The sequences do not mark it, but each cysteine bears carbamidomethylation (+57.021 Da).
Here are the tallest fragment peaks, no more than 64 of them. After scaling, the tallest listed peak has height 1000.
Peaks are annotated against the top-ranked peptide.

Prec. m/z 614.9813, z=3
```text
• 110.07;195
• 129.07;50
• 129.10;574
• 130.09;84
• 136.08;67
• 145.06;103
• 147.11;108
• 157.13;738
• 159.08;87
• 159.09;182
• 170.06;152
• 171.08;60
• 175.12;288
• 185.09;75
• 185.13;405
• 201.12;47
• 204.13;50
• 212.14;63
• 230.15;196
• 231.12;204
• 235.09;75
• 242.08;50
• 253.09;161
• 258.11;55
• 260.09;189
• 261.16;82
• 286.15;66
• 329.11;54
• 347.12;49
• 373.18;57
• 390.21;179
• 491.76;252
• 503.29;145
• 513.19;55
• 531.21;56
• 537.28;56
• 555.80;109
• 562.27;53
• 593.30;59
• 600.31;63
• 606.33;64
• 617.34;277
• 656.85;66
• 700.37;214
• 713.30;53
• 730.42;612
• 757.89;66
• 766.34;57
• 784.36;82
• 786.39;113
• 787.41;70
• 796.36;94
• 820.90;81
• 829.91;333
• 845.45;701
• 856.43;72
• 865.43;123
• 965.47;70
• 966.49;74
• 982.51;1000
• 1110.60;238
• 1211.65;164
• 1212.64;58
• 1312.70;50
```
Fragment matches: 110.07 = Imm-H | 145.06 = SG internal | 157.13 = a2 | 159.08 = AS internal | 175.12 = y1 | 185.13 = b2 | 201.12 = LS internal | 212.14 = TK-H2O internal | 230.15 = TK internal | 242.08 = SGD-H2O internal | 253.09 = HD internal | 260.09 = SGD internal | 286.15 = y2-NH3 | 347.12 = SGDS internal | 373.18 = y3-NH3 | 390.21 = y3 | 491.76 = y8++ | 503.29 = y4 | 555.80 = y9++ | 600.31 = y5-NH3 | 606.33 = y10++ | 617.34 = y5 | 656.85 = y11++ | 700.37 = y12++ | 730.42 = y6 | 757.89 = y13++ | 786.39 = y14++ | 820.90 = y15-H2O++ | 829.91 = y15++ | 845.45 = y7 | 856.43 = y16-H2O++ | 865.43 = y16++ | 965.47 = y8-NH3 | 982.51 = y8 | 1110.60 = y9 | 1211.65 = y10 | 1312.70 = y11
Suggested sequence: LASGDSTTKHDLNLSQR - 99%
Mods: none
Elemental formula: C75H127N25O29
Share of listed intensity explained: 74%
Cleavages seen: 15 of 16
Order not fixed by the main ion series: S15-Q16

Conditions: Conditions of this sample: run type: standard. Acquired with HCD fragmentation. Sample: chemically synthesised peptides.